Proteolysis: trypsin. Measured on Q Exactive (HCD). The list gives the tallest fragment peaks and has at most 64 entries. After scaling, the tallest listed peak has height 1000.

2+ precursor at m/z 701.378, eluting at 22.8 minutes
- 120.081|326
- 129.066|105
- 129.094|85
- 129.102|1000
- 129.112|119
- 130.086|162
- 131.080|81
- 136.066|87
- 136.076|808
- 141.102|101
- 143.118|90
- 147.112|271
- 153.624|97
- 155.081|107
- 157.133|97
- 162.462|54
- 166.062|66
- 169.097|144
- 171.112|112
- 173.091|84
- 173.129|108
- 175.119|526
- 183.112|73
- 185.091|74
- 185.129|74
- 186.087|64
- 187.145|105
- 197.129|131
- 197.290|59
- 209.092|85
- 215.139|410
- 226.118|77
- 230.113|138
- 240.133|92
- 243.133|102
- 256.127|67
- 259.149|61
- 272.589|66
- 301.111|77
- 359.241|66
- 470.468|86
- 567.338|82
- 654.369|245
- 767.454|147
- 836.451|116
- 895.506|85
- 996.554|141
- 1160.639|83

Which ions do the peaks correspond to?
129.112: Imm-R
136.076: Imm-Y
175.119: y1
215.139: a2
243.133: b2
359.241: y3
567.338: y5
654.369: y6
767.454: y7
895.506: y8
996.554: y9

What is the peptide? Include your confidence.
1. EIYTQLSHAALR: 99%

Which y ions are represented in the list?
y1, y3, y5, y6, y7, y8 and y9.

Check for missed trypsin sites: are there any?
No site was missed.

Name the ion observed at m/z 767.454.
m/z 767.454 corresponds to y7, i.e. the last 7 residues (LSHAALR), charge 1+.

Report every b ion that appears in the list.
b2.